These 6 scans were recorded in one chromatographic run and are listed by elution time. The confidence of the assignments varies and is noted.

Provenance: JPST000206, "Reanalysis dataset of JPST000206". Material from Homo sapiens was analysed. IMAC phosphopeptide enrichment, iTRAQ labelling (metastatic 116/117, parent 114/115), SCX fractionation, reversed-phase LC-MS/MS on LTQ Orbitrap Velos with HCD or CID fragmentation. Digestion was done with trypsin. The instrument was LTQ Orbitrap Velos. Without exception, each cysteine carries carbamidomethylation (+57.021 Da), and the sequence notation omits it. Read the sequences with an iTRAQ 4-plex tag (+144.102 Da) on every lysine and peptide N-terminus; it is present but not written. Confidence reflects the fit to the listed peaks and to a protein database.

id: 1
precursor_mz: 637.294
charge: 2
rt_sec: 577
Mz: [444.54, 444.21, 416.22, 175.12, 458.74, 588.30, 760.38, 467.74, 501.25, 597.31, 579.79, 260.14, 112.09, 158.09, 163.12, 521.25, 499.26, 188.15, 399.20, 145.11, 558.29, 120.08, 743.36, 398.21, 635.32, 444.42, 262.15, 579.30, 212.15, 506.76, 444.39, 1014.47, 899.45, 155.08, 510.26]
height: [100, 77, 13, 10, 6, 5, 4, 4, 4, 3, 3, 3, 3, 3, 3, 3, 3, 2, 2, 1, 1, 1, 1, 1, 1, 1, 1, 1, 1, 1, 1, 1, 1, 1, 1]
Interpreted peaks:
175.12 → y1
262.15 → y2
416.22 → y4
260.14 → b1
521.25 → b3
158.09 → y1-NH3
398.21 → y4-H2O
399.20 → y4-NH3
499.26 → y5-H3PO4
458.74 → y8-H3PO4(2+)
760.38 → b5-H3PO4
501.25 → b8-H3PO4(2+)
588.30 → precursor-H3PO4(2+)
112.09 → imm R-NH3
120.08 → imm F
145.11 → tag ion
Putative IDs:
1) DFNRT[Phospho]PGSR (almost certain)
Formula: C47[13C]3H81N17[15N]O19P; Precursor neutral mass: 1272.573 Da

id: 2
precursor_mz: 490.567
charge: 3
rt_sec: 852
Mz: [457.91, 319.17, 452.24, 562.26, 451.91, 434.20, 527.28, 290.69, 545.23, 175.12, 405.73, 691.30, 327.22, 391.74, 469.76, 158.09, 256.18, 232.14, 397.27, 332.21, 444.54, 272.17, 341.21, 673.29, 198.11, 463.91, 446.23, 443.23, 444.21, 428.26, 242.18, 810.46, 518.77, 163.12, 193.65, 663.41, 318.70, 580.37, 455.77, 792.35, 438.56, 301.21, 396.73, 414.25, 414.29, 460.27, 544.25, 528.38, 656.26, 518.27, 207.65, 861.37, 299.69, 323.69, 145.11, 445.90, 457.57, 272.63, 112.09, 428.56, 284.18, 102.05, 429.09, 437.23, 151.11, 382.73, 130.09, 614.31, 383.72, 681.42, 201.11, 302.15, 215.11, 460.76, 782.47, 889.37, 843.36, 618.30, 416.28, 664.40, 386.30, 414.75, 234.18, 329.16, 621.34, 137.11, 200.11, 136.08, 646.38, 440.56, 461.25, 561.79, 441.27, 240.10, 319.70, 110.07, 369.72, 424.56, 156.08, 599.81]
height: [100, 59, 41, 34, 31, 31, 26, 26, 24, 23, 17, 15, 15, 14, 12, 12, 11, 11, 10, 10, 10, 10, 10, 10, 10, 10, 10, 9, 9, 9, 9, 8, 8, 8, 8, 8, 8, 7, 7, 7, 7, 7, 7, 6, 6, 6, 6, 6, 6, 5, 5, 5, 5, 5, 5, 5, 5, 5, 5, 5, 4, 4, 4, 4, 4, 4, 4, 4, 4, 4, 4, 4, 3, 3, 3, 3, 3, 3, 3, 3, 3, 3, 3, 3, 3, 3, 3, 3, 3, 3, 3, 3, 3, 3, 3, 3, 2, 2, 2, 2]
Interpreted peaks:
175.12 → y1
232.14 → y2
319.17 → y3
434.20 → y4
562.26 → y5
691.30 → y6
792.35 → y7
301.21 → b1
151.11 → b1(2+)
207.65 → b2(2+)
256.18 → b3(2+)
158.09 → y1-NH3
215.11 → y2-NH3
302.15 → y3-NH3
544.25 → y5-H2O
545.23 → y5-NH3
272.63 → y5-H2O(2+)
673.29 → y6-H2O
861.37 → y8-H3PO4
397.27 → b2-NH3
580.37 → b4-H3PO4
290.69 → b4-H3PO4(2+)
681.42 → b5-H3PO4
341.21 → b5-H3PO4(2+)
810.46 → b6-H3PO4
405.73 → b6-H3PO4(2+)
469.76 → b7-H3PO4(2+)
527.28 → b8-H3PO4(2+)
386.30 → a2
457.91 → precursor-H3PO4(3+)
102.05 → imm E
112.09 → imm R-NH3
145.11 → tag ion
Putative IDs:
1) RLPS[Phospho]TEQDSGR (highly likely)
Formula: C53[13C]3H97N19[15N]O24P; Precursor neutral mass: 1468.679 Da

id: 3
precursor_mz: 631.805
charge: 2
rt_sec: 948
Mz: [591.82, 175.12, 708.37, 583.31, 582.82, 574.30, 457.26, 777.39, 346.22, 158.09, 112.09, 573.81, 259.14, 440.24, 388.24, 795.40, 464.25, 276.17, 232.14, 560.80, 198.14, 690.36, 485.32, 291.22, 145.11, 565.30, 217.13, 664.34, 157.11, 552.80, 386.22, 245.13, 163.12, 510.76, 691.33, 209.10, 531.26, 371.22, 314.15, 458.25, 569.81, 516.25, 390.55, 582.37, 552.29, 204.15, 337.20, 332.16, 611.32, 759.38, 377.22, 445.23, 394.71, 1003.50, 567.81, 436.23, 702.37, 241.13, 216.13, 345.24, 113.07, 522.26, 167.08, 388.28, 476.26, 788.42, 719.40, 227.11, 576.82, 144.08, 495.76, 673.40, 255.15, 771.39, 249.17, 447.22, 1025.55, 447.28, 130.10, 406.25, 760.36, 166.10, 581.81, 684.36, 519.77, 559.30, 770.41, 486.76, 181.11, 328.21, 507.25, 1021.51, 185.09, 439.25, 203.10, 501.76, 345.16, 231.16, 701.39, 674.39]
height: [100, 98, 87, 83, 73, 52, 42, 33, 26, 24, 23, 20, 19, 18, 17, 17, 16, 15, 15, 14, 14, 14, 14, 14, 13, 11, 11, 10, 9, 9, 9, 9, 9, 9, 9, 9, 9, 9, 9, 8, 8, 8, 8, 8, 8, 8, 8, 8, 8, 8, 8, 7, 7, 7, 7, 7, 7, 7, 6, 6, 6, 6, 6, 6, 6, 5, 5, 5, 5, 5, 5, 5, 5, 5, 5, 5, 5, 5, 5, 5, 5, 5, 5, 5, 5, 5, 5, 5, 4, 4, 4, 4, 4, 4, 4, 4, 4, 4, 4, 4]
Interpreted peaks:
175.12 → y1
276.17 → y2
377.22 → y3
464.25 → y4
611.32 → y5
708.37 → y6
232.14 → b1
388.24 → b2
157.11 → y1-H2O
158.09 → y1-NH3
259.14 → y2-NH3
447.22 → y4-NH3
690.36 → y6-H2O
691.33 → y6-NH3
777.39 → y7-H3PO4
371.22 → b2-NH3
457.26 → b3-H3PO4
701.39 → b5-H3PO4
788.42 → b6-H3PO4
394.71 → b6-H3PO4(2+)
445.23 → b7-H3PO4(2+)
495.76 → b8-H3PO4(2+)
204.15 → a1
582.82 → precursor-H3PO4(2+)
314.15 → internal PFS-H2O
332.16 → internal PFS
112.09 → imm R-NH3
145.11 → tag ion
583.31 → precursor-H3PO4(2+) 13C
Putative IDs:
1) SRS[Phospho]PFSTTR (almost certain)
Formula: C47[13C]3H84N16[15N]O19P; Precursor neutral mass: 1261.595 Da

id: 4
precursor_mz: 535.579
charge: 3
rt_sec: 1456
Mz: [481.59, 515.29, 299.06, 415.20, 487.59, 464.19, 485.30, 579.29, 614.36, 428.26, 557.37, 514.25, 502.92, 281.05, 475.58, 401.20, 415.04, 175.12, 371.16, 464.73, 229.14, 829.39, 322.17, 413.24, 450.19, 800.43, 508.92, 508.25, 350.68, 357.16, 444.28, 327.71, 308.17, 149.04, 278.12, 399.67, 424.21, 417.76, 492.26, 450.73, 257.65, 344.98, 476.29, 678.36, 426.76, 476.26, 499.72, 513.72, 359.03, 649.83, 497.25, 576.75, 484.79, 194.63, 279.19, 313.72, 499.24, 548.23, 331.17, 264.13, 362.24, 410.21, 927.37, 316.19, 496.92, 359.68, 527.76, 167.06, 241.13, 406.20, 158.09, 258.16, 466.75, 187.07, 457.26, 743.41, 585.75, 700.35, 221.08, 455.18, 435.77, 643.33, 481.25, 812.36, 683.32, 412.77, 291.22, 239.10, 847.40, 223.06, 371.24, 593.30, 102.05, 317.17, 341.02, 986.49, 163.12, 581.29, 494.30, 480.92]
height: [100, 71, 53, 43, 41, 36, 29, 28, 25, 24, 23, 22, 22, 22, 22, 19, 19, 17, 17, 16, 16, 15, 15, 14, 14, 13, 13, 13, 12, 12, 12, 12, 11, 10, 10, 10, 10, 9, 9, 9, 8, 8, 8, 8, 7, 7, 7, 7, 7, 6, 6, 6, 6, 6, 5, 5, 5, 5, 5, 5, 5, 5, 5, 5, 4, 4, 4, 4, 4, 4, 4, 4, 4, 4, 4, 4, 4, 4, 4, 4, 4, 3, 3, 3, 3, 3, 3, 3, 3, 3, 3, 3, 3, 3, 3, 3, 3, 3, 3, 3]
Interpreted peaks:
175.12 → y1
492.26 → y4
579.29 → y5
678.36 → y6
194.63 → b2(2+)
278.12 → b3(2+)
371.16 → b5(2+)
399.67 → b6(2+)
927.37 → b7
464.19 → b7(2+)
513.72 → b8(2+)
585.75 → b10(2+)
158.09 → y1-NH3
258.16 → y2-CH4SO
371.24 → y3-CH4SO
428.26 → y4-CH4SO
515.29 → y5-CH4SO
614.36 → y6-CH4SO
331.17 → y6-NH3(2+)
743.41 → y7-CH4SO
800.43 → y8-CH4SO
847.40 → y8-NH3
424.21 → y8-NH3(2+)
986.49 → y10-CH4SO
457.26 → b3-H3PO4
229.14 → b3-H3PO4(2+)
257.65 → b4-H3PO4(2+)
643.33 → b5-H3PO4
322.17 → b5-H3PO4(2+)
700.35 → b6-H3PO4
350.68 → b6-H3PO4(2+)
829.39 → b7-H3PO4
415.20 → b7-H3PO4(2+)
455.18 → b7-H2O(2+)
508.25 → b9-H3PO4(2+)
548.23 → b9-H2O(2+)
576.75 → b10-H2O(2+)
593.30 → b11-H3PO4(2+)
502.92 → precursor-H3PO4(3+)
514.25 → precursor-CH4SO(3+)
102.05 → imm E
Putative IDs:
1) SRS[Phospho]GEGEVSGLM[Oxidation]R (more likely than not)
2) S[Phospho]RSGEGEVSGLM[Oxidation]R (less likely)
Precursor neutral mass: 1603.715 Da

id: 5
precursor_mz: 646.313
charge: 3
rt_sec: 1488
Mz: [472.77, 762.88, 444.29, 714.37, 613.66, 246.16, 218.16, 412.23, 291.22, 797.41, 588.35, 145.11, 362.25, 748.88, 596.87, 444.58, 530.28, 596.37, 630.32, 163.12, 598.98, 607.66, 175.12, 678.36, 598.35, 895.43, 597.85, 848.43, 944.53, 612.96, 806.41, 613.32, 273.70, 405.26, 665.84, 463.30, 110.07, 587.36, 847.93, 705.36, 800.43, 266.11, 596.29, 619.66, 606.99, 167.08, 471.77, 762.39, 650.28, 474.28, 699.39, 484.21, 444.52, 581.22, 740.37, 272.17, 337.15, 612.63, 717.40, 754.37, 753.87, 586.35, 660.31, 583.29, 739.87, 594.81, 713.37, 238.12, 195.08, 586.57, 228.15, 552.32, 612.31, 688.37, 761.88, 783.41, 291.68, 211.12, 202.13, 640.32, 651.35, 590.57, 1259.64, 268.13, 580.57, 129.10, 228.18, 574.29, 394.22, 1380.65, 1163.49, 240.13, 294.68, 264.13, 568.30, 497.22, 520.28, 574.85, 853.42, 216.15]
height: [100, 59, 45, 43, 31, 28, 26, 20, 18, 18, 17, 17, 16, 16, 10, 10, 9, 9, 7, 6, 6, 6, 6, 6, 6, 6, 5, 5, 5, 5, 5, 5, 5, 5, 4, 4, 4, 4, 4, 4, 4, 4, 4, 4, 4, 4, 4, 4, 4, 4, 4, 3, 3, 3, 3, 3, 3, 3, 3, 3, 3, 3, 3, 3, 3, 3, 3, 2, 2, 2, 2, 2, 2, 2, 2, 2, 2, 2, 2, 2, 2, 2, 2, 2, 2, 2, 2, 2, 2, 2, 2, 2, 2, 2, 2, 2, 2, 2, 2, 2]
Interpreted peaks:
291.22 → y1
362.25 → y2
588.35 → y4
294.68 → y4(2+)
717.40 → y5
944.53 → y7
472.77 → y7(2+)
530.28 → y8(2+)
594.81 → y9(2+)
1259.64 → y10
630.32 → y10(2+)
665.84 → y11(2+)
714.37 → y12(2+)
246.16 → b1
699.39 → y5-H2O
705.36 → y12-H2O(2+)
748.88 → y13-H3PO4(2+)
797.41 → y14-H3PO4(2+)
412.23 → b3-H3PO4
895.43 → b8-H3PO4
218.16 → a1
613.66 → precursor-H3PO4(3+)
640.32 → precursor-H2O(3+)
228.15 → internal AR
240.13 → internal PAA
484.21 → internal PAAED
145.11 → tag ion
Putative IDs:
1) TPS[Phospho]PAAEDAREPEAK (almost certain)
Formula: C73[13C]6H130N21[15N]2O31P; Precursor neutral mass: 1935.917 Da

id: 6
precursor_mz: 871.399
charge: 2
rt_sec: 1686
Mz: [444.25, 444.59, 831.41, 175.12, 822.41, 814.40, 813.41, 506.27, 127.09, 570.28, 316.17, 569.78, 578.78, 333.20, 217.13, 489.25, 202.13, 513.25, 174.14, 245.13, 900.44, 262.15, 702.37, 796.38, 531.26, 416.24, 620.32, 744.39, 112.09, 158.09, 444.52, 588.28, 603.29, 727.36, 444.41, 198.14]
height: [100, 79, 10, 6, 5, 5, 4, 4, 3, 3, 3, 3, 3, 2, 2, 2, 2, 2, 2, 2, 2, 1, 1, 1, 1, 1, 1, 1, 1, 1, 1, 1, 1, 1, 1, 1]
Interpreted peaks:
175.12 → y1
262.15 → y2
506.27 → y4
620.32 → y5
831.41 → y7
202.13 → b1
316.17 → b2
531.26 → b4
588.28 → b5
744.39 → b6
158.09 → y1-NH3
245.13 → y2-NH3
489.25 → y4-NH3
603.29 → y5-NH3
900.44 → y8-H3PO4
513.25 → b4-H2O
570.28 → b5-H2O
727.36 → b6-NH3
813.41 → b7-H3PO4
569.78 → b10-H3PO4(2+)
174.14 → a1
416.24 → a3
822.41 → precursor-H3PO4(2+)
112.09 → imm R-NH3
814.40 → b7-H3PO4 13C
Putative IDs:
1) GNQSGRS[Phospho]PNNPFSR (almost certain)
Formula: C65[13C]3H109N25[15N]O26P; Precursor neutral mass: 1740.783 Da